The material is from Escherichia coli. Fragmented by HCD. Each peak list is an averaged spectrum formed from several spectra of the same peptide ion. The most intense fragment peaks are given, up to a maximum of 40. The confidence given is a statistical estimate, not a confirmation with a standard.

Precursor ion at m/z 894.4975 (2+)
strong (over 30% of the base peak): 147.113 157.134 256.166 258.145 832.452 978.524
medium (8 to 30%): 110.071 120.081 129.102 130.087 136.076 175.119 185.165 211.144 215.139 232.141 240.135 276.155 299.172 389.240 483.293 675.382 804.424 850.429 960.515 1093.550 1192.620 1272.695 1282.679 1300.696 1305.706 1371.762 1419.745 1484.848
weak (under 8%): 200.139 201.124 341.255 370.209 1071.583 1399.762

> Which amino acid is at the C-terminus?
That is lysine (K).

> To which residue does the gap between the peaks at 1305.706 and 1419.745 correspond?
A difference of 114.039 is observed; it matches asparagine (N), residue mass 114.043.

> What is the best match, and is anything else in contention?
ALAINLVDPAAAGTVIEK with a sodium ion in place of a proton (+21.982 Da); the site is not settled
P(correct): 0.99
Also possible: -

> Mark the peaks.
129.10	y1-H2O
130.09	y1-NH3
147.11	y1
157.13	a2
201.12	internal TV
240.14	internal PAA
256.17	b3
258.15	y2-H2O
276.16	y2
299.17	internal AIN
389.24	y3
483.29	b5
832.45	b8
1071.58	b11
1093.55	y11
1192.62	y12
1272.70	a14
1282.68	b14-H2O
1300.70	b14
1305.71	y13
1371.76	a15
1399.76	b15
1419.75	y14